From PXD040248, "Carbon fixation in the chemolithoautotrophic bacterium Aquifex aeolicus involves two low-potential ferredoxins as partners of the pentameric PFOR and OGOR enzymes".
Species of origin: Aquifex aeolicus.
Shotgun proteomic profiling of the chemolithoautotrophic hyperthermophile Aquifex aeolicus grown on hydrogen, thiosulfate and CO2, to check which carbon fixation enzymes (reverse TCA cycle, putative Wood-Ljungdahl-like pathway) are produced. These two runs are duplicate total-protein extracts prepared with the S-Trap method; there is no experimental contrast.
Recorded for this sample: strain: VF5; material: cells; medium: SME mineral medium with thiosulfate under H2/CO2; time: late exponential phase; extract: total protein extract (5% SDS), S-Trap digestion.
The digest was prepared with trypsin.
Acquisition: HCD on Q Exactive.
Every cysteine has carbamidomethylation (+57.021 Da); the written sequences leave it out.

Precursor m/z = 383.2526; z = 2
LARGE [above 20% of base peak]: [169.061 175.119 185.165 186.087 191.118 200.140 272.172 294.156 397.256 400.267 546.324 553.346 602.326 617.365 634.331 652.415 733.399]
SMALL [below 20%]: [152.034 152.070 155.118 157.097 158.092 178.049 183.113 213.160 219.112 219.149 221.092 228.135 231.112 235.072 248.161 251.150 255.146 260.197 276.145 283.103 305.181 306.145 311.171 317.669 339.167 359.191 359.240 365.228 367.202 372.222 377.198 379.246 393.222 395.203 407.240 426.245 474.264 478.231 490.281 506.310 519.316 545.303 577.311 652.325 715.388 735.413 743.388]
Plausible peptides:
- IVGVHLK	moderate, 75%
- another sequence or form	very weak, 25%
Neutral mass: 764.491 Da
Ions assigned: 260.197 = y2, 397.256 = y3, 553.346 = y5, 652.415 = y6, 213.160 = b2, 506.310 = b5, 379.246 = y3-H2O, 185.165 = a2, 294.156 = GVH internal, 393.222 = VGVH internal, 407.240 = GVHL internal